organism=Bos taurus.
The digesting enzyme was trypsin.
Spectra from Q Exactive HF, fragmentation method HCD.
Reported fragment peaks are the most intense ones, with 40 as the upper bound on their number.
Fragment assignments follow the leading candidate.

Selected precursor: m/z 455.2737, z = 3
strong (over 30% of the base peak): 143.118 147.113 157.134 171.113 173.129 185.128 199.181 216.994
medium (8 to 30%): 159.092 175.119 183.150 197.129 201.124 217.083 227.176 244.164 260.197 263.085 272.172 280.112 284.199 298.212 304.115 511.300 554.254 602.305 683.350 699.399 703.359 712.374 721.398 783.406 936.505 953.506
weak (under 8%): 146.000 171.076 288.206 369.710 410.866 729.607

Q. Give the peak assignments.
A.
- 157.134: a2
- 147.113: y1
- 185.128: b2
- 783.406: y7
- 298.212: b3
- 260.197: y2
- 284.199: internal-LLG
- 712.374: y6
- 511.300: y4

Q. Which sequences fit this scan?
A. ALLLGLASNHNLK
P(correct): 99%

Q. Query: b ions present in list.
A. b2 and b3.

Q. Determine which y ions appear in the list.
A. y1, y2, y4, y6 and y7.

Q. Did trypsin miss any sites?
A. It has none.

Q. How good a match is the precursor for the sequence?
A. The calculated value is m/z 455.2734, and the resulting error is +0.7 ppm.